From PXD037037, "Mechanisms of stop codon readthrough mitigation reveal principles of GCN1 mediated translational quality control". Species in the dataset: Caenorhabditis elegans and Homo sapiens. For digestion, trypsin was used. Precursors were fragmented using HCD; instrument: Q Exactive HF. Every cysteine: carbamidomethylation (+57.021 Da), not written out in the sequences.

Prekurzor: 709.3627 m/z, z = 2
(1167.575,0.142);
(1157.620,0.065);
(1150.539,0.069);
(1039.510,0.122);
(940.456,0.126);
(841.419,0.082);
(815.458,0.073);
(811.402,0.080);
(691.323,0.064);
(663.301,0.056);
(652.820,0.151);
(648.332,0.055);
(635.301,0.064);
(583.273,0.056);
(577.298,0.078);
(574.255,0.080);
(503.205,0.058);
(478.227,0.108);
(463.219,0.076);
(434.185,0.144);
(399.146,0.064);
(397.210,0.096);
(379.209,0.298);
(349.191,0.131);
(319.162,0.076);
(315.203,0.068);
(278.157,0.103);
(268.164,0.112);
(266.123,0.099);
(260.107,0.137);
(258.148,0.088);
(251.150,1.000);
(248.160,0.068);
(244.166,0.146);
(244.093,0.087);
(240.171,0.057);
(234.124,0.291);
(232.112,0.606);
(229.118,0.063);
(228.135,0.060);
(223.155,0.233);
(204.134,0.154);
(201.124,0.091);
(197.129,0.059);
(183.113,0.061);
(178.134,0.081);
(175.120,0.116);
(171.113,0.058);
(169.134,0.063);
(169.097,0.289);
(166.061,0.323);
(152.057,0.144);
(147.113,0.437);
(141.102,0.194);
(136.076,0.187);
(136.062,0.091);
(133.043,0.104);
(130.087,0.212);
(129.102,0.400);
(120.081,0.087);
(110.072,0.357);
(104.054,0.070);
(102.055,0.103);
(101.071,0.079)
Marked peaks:
147.113	y1 +K
278.157	y2 +M
349.191	y3 +A
478.227	y4 +E
577.298	y5 +V
648.332	y6 +A
811.402	y7 +Y
940.456	y8 +E
1039.510	y9 +V
1167.575	y10 +Q
652.820	y11++ +H
251.150	b2 +LH
379.209	b3 +Q
841.419	b7
129.102	y1-H2O
130.087	y1-NH3
1150.539	y10-NH3
223.155	a2
171.113	AV internal
201.124	VE-CO internal
228.135	QV internal
229.118	VE internal
266.123	HQ internal
463.219	VEYA internal
101.071	Imm-Q
102.055	Imm-E
104.054	Imm-M
110.072	Imm-H
136.076	Imm-Y
Top hit: LHQVEYAVEAMK [very strong, 99%]
Calculated monoisotopic mass: 1416.7071 Da | Mass error: +2.6 ppm | Bond coverage: 11 of 11 | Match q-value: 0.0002 | Taxon: Caenorhabditis elegans | Residues whose order the peaks leave open: none